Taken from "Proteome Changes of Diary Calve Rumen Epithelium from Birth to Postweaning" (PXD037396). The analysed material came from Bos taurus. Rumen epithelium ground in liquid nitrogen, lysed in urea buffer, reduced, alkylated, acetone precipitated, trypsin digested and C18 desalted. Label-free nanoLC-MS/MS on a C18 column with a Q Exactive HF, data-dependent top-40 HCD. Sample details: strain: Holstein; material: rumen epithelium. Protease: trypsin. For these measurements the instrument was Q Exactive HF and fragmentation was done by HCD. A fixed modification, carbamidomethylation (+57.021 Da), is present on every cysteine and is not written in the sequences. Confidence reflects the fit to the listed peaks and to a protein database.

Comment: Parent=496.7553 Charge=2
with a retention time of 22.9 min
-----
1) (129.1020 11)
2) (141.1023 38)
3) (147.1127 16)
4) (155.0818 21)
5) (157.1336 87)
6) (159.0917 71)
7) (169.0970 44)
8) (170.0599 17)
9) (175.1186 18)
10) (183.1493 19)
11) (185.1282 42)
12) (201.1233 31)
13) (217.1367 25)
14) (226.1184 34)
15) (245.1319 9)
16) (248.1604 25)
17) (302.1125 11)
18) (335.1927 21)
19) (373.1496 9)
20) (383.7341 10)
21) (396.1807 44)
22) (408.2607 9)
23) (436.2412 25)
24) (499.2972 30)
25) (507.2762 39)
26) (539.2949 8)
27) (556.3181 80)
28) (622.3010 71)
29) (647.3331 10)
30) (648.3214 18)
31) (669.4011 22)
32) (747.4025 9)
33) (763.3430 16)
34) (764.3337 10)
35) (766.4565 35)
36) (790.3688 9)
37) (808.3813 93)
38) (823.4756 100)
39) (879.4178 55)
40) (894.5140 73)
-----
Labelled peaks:
  129.1020 y(1)-H2O
  147.1127 y(1)
  157.1336 a(2)
  159.0917 W immonium
  185.1282 b(2)
  248.1604 y(2)
  302.1125 int(WD)
  335.1927 y(3)
  373.1496 int(AWD)
  396.1807 y(7)-NH3(2+)
  436.2412 y(4)
  507.2762 y(5)
  622.3010 y(6)
  790.3688 y(7)-H2O
  808.3813 y(7)
  879.4178 y(8)
Peptide candidates:
1) LAWDATSTK [99%]
Monoisotopic mass: 991.4975 Da; Error: -1.4 ppm; Matched intensity: 48%; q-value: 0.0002; Protein match: Collagen alpha-1(XIV) chain (COL14A1, E1BA17); Location: 561-569; Organism: Bos taurus; Stretches of unproven order: none